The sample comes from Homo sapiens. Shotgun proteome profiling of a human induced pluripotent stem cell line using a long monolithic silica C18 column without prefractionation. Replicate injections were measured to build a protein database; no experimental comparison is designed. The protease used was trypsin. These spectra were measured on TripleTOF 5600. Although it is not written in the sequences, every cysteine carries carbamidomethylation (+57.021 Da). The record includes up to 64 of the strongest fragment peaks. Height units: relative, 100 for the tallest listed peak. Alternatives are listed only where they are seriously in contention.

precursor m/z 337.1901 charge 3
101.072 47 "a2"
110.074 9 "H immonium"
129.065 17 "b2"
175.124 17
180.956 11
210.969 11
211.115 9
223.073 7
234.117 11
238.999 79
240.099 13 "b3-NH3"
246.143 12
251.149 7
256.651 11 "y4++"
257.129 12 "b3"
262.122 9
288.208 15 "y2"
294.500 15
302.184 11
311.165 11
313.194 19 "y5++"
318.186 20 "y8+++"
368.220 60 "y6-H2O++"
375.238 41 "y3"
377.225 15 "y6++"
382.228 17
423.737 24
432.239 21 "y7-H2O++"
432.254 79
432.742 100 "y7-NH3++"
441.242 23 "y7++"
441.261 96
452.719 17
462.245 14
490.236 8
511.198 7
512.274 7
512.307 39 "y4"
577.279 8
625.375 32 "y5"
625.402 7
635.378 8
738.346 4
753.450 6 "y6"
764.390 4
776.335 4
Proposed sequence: GAQQIHSIR, very strong, 99%
PTMs: none; Calculated mass: 1008.5465 Da; Intensity explained: 49%; Bond coverage: 7 of 8; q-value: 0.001; Protein match: Transcriptional repressor p66-alpha (GATAD2A, Q86YP4); Location: 250-258; Order not shown by the fragments: I8-R9